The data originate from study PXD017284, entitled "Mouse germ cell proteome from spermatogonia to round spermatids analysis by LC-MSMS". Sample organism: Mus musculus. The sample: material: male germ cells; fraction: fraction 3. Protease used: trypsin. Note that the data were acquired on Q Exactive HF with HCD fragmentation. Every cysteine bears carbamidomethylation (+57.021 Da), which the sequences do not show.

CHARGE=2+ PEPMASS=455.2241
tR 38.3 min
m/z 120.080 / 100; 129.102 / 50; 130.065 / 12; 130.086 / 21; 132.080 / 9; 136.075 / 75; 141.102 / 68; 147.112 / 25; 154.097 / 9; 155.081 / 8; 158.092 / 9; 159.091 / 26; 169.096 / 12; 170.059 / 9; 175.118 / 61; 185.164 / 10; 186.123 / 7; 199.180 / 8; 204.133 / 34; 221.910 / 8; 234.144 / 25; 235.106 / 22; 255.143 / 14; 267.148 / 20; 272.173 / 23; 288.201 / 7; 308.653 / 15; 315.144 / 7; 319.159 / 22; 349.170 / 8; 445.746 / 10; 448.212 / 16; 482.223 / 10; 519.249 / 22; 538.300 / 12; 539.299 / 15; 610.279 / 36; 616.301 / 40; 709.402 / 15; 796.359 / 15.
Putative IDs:
#1 IWGAYDGK (0.99)
Molecular formula: C43H60N10O12
Calculated mass: 908.4392 Da
Mass error: -6.1 ppm
Intensity explained: 38%
Backbone bonds with an ion: 6 of 7
Observed mass: 908.434 Da
Peak assignments: 136.08 Imm-Y, 129.10 y1-H2O, 610.28 y6, 204.13 y2, 159.09 Imm-W, 147.11 y1, 272.17 a2, 319.16 y3, 130.09 y1-NH3, 796.36 y7, 482.22 y4, 186.12 y2-H2O, 315.14 WGA internal